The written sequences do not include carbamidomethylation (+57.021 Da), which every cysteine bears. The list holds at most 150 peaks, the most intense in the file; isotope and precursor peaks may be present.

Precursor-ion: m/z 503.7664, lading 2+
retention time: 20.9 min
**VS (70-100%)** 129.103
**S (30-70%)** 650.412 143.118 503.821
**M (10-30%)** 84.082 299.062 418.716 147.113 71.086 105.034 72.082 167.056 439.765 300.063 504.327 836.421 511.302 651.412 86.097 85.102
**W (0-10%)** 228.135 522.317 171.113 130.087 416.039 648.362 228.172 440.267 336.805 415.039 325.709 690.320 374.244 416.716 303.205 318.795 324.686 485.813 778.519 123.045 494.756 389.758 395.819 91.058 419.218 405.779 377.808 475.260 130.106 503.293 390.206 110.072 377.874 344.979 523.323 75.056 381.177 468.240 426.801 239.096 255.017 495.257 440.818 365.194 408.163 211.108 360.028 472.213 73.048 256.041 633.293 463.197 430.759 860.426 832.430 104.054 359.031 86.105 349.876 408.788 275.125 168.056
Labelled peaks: y1 +K 147.113; y3 +GV 303.205; y4 +A 374.244; y5 +H 511.302; y6 +H 648.362; y6^2 324.686; y7^2 +M 390.206; y8 +G 836.421; y8^2 418.716; y9^2 +I 475.260; b2 +GI 171.113; b3 +G 228.135; b6 +MHH 633.293; b8^2 +AG 381.177; b9 +V 860.426; y1-H2O 129.103; y1-NH3 130.087; y2-H2O 228.172; a2 143.118; a9 832.430; precursor-H2O^2 494.756; int. HAGV 365.194; immonium V 72.082; immonium K-NH3 84.082; immonium L/I 86.097; immonium M 104.054; immonium H 110.072; y1-H2O+i 130.106; y8^2+i 419.218; precursor-H2O^2+i 495.257
Proposed peptide: GIGMHHAGVK
Confidence: 0.99
Modified residues: none
Monoisotopic mass: 1005.5178 Da
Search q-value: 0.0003

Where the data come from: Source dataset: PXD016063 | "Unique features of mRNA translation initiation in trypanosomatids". Species in the dataset: Leishmania tarentolae and Trypanosoma cruzi strain CL Brener. Cleavage enzyme: trypsin. The instrument was Q Exactive.